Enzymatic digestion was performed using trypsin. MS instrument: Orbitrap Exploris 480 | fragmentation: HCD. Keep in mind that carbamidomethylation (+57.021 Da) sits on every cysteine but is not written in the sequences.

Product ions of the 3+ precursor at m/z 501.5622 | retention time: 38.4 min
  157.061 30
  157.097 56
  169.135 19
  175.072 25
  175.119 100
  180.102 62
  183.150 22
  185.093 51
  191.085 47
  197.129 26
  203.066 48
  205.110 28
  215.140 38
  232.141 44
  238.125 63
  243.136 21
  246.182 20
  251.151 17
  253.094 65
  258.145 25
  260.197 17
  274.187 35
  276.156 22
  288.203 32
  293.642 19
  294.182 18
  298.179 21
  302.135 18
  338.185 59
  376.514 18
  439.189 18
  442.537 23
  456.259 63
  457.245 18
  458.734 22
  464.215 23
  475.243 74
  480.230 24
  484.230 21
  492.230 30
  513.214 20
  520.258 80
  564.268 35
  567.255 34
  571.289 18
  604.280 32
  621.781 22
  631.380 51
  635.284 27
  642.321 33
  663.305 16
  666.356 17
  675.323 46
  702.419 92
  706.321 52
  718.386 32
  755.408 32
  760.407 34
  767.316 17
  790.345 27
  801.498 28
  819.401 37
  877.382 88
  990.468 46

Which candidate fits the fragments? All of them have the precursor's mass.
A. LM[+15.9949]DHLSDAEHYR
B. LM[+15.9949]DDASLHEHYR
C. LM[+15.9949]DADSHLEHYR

LM[+15.9949]DHLSDAEHYR, choice A. Matches (b and y ions) = 12 for A, 7 for B and 7 for C.

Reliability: firm
Peaks accounted for: y1 = 175.119, b2-64 = 197.129, y3^2 = 238.125, y4-18^2 = 293.642, y2 = 338.185, y9^3 = 376.514, y3 = 475.243, parent-64^3 = 480.230, b4 = 513.214, y9^2 = 564.268, y4 = 604.280, y10^2 = 621.781, y5 = 675.323, y6 = 790.345, y7 = 877.382, y8 = 990.468